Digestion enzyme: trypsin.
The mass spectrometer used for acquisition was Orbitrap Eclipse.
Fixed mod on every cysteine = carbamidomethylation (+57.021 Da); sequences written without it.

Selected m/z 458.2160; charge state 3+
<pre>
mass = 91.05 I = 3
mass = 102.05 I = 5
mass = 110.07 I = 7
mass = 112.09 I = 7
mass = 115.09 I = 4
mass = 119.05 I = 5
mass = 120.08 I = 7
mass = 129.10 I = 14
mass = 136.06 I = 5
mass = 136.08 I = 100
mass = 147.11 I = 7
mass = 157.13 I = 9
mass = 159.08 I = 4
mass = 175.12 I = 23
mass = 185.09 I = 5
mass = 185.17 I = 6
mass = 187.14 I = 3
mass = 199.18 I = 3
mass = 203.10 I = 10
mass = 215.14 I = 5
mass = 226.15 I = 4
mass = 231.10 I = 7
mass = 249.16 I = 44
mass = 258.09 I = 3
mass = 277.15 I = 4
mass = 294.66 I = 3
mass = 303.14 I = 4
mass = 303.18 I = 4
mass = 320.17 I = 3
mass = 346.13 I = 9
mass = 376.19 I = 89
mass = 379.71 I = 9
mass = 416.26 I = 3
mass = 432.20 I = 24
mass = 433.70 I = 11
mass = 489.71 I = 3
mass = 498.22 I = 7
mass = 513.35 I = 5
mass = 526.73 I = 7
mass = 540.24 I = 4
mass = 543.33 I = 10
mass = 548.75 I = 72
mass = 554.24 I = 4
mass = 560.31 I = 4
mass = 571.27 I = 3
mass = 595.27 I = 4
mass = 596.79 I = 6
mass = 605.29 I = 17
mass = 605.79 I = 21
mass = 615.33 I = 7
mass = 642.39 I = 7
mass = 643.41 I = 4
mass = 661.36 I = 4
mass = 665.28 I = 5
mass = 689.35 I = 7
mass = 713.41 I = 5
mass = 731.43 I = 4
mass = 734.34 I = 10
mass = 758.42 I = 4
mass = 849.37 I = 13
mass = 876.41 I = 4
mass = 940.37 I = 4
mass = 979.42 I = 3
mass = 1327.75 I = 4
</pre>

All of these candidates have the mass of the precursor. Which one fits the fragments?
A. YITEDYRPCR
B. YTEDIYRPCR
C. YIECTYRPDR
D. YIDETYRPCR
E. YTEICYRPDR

Option A.

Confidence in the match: confident
Assigned peaks:
102.05 Imm-E
112.09 Imm-R-NH3
136.08 Imm-Y
175.12 y1
187.14 int IT-CO
203.10 int TE-CO
215.14 int IT
231.10 int TE
249.16 a2
258.09 int PC
277.15 b2
294.66 y4^2
320.17 int YR
346.13 int TED
376.19 y5^2
432.20 y3
433.70 y6^2
489.71 y7-NH3^2
498.22 y7^2
540.24 y8-NH3^2
548.75 y8^2
571.27 y4-NH3
605.29 y9^2
605.79 y9^2 13C
734.34 y5-NH3
849.37 y6-NH3